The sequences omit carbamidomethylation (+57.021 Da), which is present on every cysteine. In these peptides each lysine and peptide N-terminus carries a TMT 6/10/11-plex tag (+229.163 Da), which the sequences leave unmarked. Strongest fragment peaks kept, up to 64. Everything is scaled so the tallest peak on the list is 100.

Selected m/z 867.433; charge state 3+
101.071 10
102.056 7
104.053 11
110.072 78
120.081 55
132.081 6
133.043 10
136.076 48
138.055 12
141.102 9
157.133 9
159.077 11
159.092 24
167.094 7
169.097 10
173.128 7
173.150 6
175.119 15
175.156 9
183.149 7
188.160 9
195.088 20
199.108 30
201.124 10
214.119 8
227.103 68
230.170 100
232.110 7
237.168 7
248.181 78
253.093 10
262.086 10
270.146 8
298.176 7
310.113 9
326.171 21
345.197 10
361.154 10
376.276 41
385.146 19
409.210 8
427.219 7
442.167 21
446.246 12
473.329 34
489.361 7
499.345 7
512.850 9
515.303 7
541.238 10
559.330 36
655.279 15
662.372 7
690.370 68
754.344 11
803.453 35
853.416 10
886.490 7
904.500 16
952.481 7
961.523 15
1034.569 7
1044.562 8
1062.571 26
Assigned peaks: y3 = 385.15; y4 = 442.17; y5 = 541.24; y6 = 655.28; y7 = 754.34; y8 = 853.42; y9 = 952.48; b1 = 345.20; b2 = 446.25; b3 = 559.33; b4 = 690.37; b5 = 803.45; b6 = 904.50; b7 = 961.52; b8 = 1062.57; b6-H2O = 886.49; b8-H2O = 1044.56; a4 = 662.37; a8 = 1034.57; internal GHD = 310.11; internal PEV = 326.17; internal VTC = 361.15; internal TPEV = 427.22; E immonium = 102.06; M immonium = 104.05; H immonium = 110.07; C(cam) immonium = 133.04; whole tag = 230.17
Interpretation: DTLMITGTPEVTCVVVNVGHDN 99%
Mods: only the fixed ones | Matched intensity: 48% | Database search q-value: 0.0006 | Measured neutral mass: 2599.277 Da | Termini: one end was not made by the enzyme | Order not shown by the fragments: P9-C13, H20-N22

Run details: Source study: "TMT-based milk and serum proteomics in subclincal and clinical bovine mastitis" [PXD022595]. Origin (species): Bos taurus. Sample conditions: material: serum. Protease used: trypsin. Tandem mass spectra were obtained on Q Exactive.